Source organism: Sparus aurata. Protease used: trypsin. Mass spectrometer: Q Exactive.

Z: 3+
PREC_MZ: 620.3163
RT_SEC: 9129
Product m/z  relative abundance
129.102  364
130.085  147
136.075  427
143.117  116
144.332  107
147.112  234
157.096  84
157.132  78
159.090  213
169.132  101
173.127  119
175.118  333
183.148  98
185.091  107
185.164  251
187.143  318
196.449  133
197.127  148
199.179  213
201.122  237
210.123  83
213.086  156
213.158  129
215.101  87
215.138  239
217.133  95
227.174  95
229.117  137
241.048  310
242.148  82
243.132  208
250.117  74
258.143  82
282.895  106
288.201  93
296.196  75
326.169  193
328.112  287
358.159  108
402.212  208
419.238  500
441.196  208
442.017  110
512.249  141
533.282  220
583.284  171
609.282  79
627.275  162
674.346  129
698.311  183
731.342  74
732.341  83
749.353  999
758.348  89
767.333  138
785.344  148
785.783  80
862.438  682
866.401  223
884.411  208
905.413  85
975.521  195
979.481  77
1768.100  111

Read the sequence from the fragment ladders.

Since the precursor at m/z 620.3163 has charge 3+, its neutral mass is 1857.927 Da.

Reading from the C-terminal end, the y series starts at water plus a proton (19.018):
y1 175.118: +156.100 = R
y3 419.238: +244.120 = a gap that fits F + P, or L/I + M (order open)
y4 533.282: +114.044 = N
y6 749.353: +216.071 = a gap that fits D + T, or E + S (order open)
y7 862.438: +113.085 = L/I
y8 975.521: +113.083 = L/I
From the final y ion to the full peptide (MH+): 883.41 = a stretch of undetermined residues

Reading from the N-terminal end, the b series starts at a proton (1.007):
b2 213.086: +212.079 = a gap that fits D + P (order open)
b3 328.112: +115.026 = D
b4 441.196: +113.084 = L/I
b5 627.275: +186.079 = W
b6 698.311: +71.036 = A
b7 785.344: +87.033 = S
b8 884.411: +99.067 = V

These singly charged ions give only part of the sequence: [gap 212.079]DLWASVLL[gap 216.071]N[gap 244.120]R. L is written for L/I.

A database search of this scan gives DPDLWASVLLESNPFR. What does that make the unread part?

DP weighs 212.080, for the gap of 212.079.
ES weighs 216.075, for the gap of 216.071.
PF weighs 244.121, for the gap of 244.120.
The peptide's calculated mass is 1857.926 Da.

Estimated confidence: almost certain
Annotated peaks: 159.090 imm(W), 175.118 y1, 185.091 a2, 185.164 int(VL-28), 199.179 int(LL-28), 201.122 int(DL-28), 210.123 y3^2+, 213.086 b2, 213.158 int(VL), 215.138 int(LE-28), 227.174 int(LL), 229.117 int(DL), 243.132 int(LE), 258.143 int(ASV), 326.169 int(PDL), 328.112 b3, 402.212 y3-17, 419.238 y3, 441.196 b4, 512.249 int(PDLW), 533.282 y4, 583.284 int(PDLWA), 627.275 b5, 698.311 b6, 731.342 y6-18, 749.353 y6, 767.333 b7-18, 785.344 b7, 862.438 y7, 866.401 b8-18, 884.411 b8, 975.521 y8, 979.481 b9-18